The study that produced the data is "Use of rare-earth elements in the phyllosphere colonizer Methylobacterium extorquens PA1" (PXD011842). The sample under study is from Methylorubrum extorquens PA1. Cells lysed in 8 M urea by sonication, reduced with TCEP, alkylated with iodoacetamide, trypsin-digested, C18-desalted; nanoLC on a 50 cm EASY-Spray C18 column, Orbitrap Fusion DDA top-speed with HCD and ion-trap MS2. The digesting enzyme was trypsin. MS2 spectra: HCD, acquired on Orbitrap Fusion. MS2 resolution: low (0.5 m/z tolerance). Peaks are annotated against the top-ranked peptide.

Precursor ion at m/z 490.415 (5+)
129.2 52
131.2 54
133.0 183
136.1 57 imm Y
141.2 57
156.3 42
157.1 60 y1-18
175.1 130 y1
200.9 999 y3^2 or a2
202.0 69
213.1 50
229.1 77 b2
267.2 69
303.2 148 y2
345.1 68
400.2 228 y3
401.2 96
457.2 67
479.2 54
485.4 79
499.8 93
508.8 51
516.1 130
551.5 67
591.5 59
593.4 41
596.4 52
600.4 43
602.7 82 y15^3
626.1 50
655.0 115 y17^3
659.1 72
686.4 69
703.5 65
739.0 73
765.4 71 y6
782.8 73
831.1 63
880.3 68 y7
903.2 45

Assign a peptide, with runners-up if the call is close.
DIC(+57.02)PSAMGYHNQGHDSYDPKR, probability 0.99

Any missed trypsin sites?
Missed after K20; count 1.